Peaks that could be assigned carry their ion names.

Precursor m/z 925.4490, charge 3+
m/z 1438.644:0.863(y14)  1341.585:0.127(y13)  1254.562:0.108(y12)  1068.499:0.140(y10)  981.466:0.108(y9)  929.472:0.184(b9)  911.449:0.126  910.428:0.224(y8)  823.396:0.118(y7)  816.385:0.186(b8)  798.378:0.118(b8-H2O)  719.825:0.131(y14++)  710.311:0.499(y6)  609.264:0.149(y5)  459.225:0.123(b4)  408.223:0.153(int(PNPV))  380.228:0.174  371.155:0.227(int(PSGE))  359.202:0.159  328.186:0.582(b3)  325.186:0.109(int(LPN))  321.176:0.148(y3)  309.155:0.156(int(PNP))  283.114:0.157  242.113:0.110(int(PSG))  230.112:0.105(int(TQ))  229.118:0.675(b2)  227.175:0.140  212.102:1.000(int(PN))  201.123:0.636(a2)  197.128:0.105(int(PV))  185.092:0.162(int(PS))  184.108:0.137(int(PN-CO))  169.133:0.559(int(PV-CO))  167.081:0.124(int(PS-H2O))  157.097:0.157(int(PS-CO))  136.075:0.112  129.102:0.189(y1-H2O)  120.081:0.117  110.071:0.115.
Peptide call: DIVMTQGALPNPVPSGESASITC(cam)QSSK
Conf.: 99%
Lower-ranked matches: n/a
Mods: carbamidomethylation on C23
Chemical formula: C115H192N32O43S2
Precursor mass error: -0.4 ppm
Matched intensity: 88%
Observed mass: 2773.325 Da
Order not fixed by the main ion series: D1-I2, T5-A8, P10-V13, G16-E17, C23-Q24, S25-K27

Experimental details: Organism of origin: Rattus norvegicus. Experimental condition: method: nanoLC-MS/MS, data-dependent acquisition, label-free. Protease: trypsin.